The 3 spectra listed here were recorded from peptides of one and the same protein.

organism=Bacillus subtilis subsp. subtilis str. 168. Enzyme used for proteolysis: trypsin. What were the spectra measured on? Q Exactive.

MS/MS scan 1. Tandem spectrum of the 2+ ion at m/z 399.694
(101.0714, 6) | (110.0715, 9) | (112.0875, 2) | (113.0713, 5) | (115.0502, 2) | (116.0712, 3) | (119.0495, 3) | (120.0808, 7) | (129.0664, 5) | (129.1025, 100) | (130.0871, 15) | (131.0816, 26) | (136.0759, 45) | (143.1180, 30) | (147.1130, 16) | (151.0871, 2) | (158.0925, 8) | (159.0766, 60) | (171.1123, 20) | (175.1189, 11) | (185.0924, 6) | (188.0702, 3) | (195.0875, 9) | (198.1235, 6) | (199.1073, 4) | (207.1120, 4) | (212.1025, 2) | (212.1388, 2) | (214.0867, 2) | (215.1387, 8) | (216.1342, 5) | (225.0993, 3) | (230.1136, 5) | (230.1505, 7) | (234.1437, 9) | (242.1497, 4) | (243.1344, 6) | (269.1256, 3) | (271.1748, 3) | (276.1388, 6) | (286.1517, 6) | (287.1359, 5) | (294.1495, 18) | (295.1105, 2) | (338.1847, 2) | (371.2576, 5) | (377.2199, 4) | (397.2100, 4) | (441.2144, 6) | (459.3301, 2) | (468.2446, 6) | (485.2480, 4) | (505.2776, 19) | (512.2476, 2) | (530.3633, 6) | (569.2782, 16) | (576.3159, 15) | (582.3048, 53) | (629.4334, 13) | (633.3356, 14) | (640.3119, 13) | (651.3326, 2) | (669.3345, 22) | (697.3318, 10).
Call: TGAGAFM[Oxidation]K
Certainty: 99%
Lower-ranked matches: none
Fragment assignments: 129.1025 y1-H2O, 159.0766 b2, 131.0816 a2, 505.2776 y5-CH4SO, 294.1495 y2, 147.1130 y1, 569.2782 y5, 130.0871 y1-NH3, 576.3159 y6-CH4SO, 633.3356 y7-CH4SO, 640.3119 y6, 697.3318 y7, 120.0808 immonium F, 230.1505 y2-CH4SO, 441.2144 y3, 276.1388 y2-H2O, 287.1359 b4, 230.1136 b3, 377.2199 y3-CH4SO, 269.1256 b4-H2O, 512.2476 y4, 212.1025 b3-H2O

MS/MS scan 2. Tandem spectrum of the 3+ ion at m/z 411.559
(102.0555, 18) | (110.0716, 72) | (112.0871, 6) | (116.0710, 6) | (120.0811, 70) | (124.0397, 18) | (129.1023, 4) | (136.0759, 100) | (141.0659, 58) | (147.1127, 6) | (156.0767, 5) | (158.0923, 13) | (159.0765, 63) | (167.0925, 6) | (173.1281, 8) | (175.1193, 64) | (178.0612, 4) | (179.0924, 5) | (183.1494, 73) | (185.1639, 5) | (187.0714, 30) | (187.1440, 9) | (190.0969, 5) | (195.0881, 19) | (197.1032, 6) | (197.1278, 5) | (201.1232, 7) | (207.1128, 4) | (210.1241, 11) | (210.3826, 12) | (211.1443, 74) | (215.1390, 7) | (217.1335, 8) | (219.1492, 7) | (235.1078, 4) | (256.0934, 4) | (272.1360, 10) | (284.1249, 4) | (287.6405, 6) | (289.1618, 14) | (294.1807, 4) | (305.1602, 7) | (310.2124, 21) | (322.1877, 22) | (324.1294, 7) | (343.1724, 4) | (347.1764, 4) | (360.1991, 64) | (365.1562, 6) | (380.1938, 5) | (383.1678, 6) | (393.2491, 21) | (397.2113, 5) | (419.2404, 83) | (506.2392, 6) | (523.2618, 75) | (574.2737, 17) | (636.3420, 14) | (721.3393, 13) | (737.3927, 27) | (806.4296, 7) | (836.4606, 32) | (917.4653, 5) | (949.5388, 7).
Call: GEPLVTLYANR
Certainty: 99%
Lower-ranked matches: none
Fragment assignments: 136.0759 immonium Y, 523.2618 y4, 211.1443 internal PL, 183.1494 internal PL-CO, 360.1991 y3, 175.1193 y1, 159.0765 a2, 836.4606 y7, 187.0714 b2, 737.3927 y6, 310.2124 internal PLV, 102.0555 immonium E, 289.1618 y2, 636.3420 y5, 158.0923 y1-NH3, 272.1360 y2-NH3, 187.1440 internal TL-CO, 173.1281 internal VT-CO, 949.5388 y8, 215.1390 internal TL, 201.1232 internal VT, 112.0871 immonium R-NH3, 506.2392 y4-NH3, 197.1278 internal TL-H2O, 397.2113 b4, 207.1128 internal YA-CO, 343.1724 y3-NH3, 235.1078 internal YA, 284.1249 b3

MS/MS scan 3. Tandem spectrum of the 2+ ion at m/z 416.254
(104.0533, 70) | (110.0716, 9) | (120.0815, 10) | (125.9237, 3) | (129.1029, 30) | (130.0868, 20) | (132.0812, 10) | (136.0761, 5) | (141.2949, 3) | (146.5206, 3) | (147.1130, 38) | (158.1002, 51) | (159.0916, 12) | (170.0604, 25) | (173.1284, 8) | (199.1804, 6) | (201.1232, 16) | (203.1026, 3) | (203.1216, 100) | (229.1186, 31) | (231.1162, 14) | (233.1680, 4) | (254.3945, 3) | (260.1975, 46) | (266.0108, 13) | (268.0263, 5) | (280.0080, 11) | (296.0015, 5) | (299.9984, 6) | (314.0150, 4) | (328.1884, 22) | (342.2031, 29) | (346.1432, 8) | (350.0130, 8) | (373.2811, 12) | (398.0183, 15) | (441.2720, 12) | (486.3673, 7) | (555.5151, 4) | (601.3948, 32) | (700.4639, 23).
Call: MVDIIIK
Certainty: 99%
Lower-ranked matches: none
Fragment assignments: 203.1216 a2, 104.0533 immonium M, 260.1975 y2, 147.1130 y1, 601.3948 y5, 229.1186 internal DI, 129.1029 y1-H2O, 342.2031 internal DII, 700.4639 y6, 328.1884 internal VDI, 130.0868 y1-NH3, 201.1232 internal DI-CO, 231.1162 b2, 441.2720 internal VDII, 373.2811 y3, 346.1432 b3, 486.3673 y4

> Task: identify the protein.
Pyrimidine-nucleoside phosphorylase (pdp, P39142).

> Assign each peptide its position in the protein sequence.
MVDIIIK (3-9), TGAGAFMK (202-209), GEPLVTLYANR (391-401).

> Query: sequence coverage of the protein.
The sequence coverage is 26 of 433 residues, equal to 6%.